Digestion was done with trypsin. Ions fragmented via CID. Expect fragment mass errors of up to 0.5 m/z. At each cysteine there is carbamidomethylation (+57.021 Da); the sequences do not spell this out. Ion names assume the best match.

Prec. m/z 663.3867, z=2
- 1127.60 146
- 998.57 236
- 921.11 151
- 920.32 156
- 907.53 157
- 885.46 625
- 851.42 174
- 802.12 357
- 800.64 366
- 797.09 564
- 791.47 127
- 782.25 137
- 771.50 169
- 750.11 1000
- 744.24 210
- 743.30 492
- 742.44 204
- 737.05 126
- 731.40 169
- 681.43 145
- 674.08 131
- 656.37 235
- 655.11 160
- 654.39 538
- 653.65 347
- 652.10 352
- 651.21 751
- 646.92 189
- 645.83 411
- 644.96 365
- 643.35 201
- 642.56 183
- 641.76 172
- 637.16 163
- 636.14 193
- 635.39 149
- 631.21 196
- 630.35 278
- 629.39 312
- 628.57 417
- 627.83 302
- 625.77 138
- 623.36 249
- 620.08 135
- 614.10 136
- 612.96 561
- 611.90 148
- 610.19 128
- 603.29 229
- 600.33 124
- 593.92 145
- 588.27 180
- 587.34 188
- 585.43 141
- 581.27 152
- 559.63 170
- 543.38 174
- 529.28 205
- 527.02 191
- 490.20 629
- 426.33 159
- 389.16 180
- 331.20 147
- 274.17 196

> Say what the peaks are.
y3 at 331.20; y5 at 543.38; y11++ at 612.96; parent-H2O++ at 654.39; y6 at 656.37; y7 at 771.50; y8 at 885.46; y9 at 998.57; y10 at 1127.60

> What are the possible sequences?
TPELNDILVALK, 0.99

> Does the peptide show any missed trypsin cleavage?
None present.

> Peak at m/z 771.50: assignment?
m/z 771.50 = y7; the last 7 residues (DILVALK), charge 1+.

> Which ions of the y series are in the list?
y3, y5, y6, y7, y8, y9, y10 and y11.